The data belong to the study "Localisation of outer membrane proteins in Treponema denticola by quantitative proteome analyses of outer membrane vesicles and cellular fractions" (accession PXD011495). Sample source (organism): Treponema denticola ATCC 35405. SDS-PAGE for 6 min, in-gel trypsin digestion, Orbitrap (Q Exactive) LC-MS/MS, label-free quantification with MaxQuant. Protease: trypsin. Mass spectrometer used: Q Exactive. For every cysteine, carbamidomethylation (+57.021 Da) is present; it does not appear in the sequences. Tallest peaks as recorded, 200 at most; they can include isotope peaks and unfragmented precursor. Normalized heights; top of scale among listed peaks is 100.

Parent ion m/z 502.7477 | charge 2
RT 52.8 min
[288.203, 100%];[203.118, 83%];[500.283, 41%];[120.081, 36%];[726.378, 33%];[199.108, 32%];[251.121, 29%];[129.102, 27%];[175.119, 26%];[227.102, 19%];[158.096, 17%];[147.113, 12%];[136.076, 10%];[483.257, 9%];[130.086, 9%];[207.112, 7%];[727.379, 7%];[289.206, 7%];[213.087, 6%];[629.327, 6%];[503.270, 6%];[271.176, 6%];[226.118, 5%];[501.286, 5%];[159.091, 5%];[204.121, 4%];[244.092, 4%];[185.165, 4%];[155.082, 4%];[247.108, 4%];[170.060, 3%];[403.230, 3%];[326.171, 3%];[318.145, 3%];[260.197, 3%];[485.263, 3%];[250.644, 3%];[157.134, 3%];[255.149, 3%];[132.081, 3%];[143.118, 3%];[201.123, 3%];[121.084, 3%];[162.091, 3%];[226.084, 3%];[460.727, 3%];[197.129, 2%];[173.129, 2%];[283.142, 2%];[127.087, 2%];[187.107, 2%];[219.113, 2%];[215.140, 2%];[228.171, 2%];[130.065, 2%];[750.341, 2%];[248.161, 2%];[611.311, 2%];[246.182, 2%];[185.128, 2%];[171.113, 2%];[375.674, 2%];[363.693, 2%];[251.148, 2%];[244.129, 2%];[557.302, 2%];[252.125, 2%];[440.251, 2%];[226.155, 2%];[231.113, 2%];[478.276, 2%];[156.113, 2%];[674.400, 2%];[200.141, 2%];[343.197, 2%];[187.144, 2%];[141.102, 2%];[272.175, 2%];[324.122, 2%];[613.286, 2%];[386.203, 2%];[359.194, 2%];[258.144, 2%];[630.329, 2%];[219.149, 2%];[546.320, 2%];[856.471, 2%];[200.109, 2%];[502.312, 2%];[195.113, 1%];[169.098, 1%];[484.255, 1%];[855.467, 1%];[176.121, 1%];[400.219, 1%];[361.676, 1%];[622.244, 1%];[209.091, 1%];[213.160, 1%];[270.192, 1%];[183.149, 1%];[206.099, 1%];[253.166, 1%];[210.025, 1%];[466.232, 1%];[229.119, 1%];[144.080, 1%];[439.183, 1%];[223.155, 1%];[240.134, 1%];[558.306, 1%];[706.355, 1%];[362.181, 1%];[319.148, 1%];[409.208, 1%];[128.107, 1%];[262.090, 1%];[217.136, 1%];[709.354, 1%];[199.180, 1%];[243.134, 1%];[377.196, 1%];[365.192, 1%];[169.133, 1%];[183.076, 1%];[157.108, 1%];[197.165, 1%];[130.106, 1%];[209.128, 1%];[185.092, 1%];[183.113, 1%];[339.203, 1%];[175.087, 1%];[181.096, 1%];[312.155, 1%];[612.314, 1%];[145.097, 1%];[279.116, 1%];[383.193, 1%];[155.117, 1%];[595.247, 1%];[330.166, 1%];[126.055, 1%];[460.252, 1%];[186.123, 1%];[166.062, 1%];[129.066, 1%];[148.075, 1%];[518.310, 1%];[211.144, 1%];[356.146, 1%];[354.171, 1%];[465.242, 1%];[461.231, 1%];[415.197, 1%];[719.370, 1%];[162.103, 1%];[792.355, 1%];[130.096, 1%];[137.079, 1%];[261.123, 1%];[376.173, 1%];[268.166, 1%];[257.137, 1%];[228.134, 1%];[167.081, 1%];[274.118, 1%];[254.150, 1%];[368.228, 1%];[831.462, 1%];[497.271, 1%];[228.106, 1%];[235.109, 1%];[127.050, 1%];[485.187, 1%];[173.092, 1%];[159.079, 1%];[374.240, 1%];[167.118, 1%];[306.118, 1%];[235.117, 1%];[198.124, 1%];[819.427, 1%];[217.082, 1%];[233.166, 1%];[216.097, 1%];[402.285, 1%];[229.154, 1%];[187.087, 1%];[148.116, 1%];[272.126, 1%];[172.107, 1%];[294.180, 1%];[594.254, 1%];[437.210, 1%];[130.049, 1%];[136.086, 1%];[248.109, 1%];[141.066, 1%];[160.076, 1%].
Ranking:
#1 FMPEPDLR | confident
Modified residues: none; Theoretical neutral mass: 1003.4797 Da; Matched intensity: 51%; Bond coverage: 6 of 7; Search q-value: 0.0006; Protein match: Aspartyl/glutamyl-tRNA(Asn/Gln) amidotransferase subunit B (gatB, P61348); Residues: 288-295; Taxon: Treponema denticola
Ions assigned:
immonium F	120.081
immonium F iso1	121.084
y1-H2O	157.108
y1	175.119
y1 iso1	176.121
PD-CO internal	185.092
PE-CO internal	199.108
PE-CO internal iso1	200.109
DL-CO internal	201.123
PE-H2O internal	209.091
PD internal	213.087
PE internal	227.102
PE internal iso1	228.106
DL internal	229.119
y4++	250.644
a2	251.121
y4++ iso1	251.148
a2 iso1	252.125
y2-H2O	270.192
y2-NH3	271.176
b2	279.116
y2	288.203
y2 iso1	289.206
PDL internal	326.171
y6++	363.693
y3-NH3	386.203
y3	403.230
PEPD internal	439.183
y4-NH3	483.257
y4	500.283
y4 iso1	501.286
y5-H2O	611.311
y5-H2O iso1	612.314
y5	629.327
y5 iso1	630.329
y6-NH3	709.354
y6	726.378
y6 iso1	727.379